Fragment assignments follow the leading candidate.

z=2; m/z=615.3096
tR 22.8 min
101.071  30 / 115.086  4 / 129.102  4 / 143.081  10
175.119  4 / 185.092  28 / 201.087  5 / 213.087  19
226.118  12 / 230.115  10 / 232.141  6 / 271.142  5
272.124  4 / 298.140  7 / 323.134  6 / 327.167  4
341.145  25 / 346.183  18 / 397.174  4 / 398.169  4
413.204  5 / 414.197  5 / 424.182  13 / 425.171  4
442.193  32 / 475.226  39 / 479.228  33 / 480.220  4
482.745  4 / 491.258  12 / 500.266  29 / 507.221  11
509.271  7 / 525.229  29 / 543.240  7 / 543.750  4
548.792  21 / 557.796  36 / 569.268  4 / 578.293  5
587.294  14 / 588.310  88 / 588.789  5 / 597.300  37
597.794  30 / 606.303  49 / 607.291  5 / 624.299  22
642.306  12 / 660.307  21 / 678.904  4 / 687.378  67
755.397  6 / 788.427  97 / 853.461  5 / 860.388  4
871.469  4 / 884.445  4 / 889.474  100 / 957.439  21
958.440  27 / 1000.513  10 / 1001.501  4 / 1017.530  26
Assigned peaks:
175.119 y1
232.141 y2
346.183 y3
475.226 y4
588.310 y5
687.378 y6
788.427 y7
889.474 y8
1017.530 y9
509.271 y9^2+
557.796 y10^2+
213.087 b2
341.145 b3
442.193 b4
543.240 b5
642.306 b6
755.397 b7
871.469 y8-18
1000.513 y9-17
500.266 y9-18^2+
548.792 y10-18^2+
323.134 b3-18
424.182 b4-18
425.171 b4-17
525.229 b5-18
624.299 b6-18
185.092 a2
414.197 a4
606.303 precursor-18^2+
226.118 int. PQ
230.115 int. QT
327.167 int. PQT
101.071 Imm-Q
Leading candidate: DPQTTVIENGR
Conf.: secure
Mods: none; Mass error: -0.1 ppm; Share of listed intensity explained: 74%; Bond coverage: 10 of 10

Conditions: Sample details: run type: standard. The data were collected using HCD fragmentation. These are synthetic peptides, not a digest.